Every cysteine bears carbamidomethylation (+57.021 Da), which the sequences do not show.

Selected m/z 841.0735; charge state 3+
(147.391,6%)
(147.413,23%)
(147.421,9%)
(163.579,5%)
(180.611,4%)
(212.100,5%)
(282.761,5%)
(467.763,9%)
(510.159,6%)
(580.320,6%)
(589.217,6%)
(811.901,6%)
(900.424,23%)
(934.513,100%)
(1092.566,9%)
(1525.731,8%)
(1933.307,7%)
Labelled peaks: [(580.320, "y6"), (934.513, "y10"), (467.763, "y10²⁺"), (1092.566, "y12 +GT"), (900.424, "b10")]
Suggested sequence: GDTGREGVAGPPGYDGTPGSLGPPGPR
Match probability: 60%
Not ruled out: none
Precursor neutral mass: 2520.199 Da

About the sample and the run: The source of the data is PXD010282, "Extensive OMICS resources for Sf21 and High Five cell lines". The study covers Spodoptera frugiperda and Trichoplusia ni. Sample details: strain: High Five; material: cells; extract: tryptic peptides, high pH reversed-phase prefractionated; method: MaxQuant Andromeda peak list, HCD FTMS. Proteins were subjected to digestion with trypsin. Note that fragments of known charge are reported as if singly charged.